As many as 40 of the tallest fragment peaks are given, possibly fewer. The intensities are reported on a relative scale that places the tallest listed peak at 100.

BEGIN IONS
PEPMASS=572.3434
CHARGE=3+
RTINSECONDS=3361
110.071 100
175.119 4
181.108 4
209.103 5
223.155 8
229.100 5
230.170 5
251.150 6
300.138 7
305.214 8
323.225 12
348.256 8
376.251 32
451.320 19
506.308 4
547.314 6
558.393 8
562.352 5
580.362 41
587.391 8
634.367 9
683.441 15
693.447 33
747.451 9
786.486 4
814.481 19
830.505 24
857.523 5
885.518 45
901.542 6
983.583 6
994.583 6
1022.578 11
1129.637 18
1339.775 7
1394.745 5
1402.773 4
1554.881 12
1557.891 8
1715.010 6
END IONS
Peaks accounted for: {"451.320": "y1", "580.362": "y2", "693.447": "y3", "830.505": "y4", "901.542": "y5", "1129.637": "y7", "1339.775": "y9", "376.251": "b1", "683.441": "b4", "814.481": "b5", "885.518": "b6", "1022.578": "b7", "562.352": "y2-H2O", "348.256": "a1", "558.393": "a3", "786.486": "a5", "857.523": "a6", "994.583": "a7", "1715.010": "precursor", "181.108": "internal AH-CO", "209.103": "internal AH", "223.155": "internal HI-CO", "229.100": "internal PM", "251.150": "internal HI", "300.138": "internal PMA", "110.071": "imm. H", "305.214": "whole tag"}
Likeliest peptide: (+304.21)-APLPMAHIEK(+304.21) [secure, 99%]
Modified residues: a TMTpro tag on the N-terminus and a TMTpro tag on K10; Elemental formula: C66[13C]14H133N15[15N]4O19S; Mass error: -0.8 ppm; Intensity explained: 83%; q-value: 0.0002; Order not fixed by the main ion series: P2-L3

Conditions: Sample origin: Rattus norvegicus. The sample: material: hippocampus; time: aged (70 weeks old at start); tmt mix: ethanol gavage and water gavage rats; fraction: 11. The enzyme used for digestion was trypsin. Instrument | Q Exactive HF.